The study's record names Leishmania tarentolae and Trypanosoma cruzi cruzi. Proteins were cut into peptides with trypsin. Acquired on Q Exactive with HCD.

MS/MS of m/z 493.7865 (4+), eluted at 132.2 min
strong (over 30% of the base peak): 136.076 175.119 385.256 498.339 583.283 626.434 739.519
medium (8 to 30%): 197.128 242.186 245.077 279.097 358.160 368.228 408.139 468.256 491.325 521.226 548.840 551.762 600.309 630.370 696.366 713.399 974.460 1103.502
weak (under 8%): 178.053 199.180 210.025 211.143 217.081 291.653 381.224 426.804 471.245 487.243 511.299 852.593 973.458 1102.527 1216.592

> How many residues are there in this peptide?
16 residues in total.

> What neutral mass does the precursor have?
Applying (m/z − 1.00728) × 4 yields 1971.117 Da.

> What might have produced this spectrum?
QLRSDIYDELLKLPLR [0.99]

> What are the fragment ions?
{"175.12": "y1", "385.26": "y3", "498.34": "y4", "626.43": "y5", "739.52": "y6", "426.80": "y7²⁺", "491.33": "y8²⁺", "548.84": "y9²⁺", "630.37": "y10²⁺", "600.31": "b5", "713.40": "b6", "368.23": "y3-NH3", "381.22": "b3-NH3", "468.26": "b4-NH3", "583.28": "b5-NH3", "291.65": "b5-H2O²⁺", "696.37": "b6-NH3", "974.46": "b8-NH3", "487.24": "b8-H2O²⁺", "1103.50": "b9-NH3", "551.76": "b9-H2O²⁺", "1216.59": "b10-NH3", "211.14": "int LP", "217.08": "int DE-CO", "242.19": "int LK", "245.08": "int DE", "279.10": "int YD", "358.16": "int DEL", "408.14": "int YDE", "471.25": "int DELL", "521.23": "int IYDE", "136.08": "imm. Y"}

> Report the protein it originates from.
Uncharacterized protein (LtaPh_0805500, A0A640KEM1, Leishmania tarentolae), residues 98 to 113.

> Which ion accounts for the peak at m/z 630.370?
The peak at m/z 630.370 comes from y10²⁺, that is, the last 10 residues (YDELLKLPLR), charge 2+.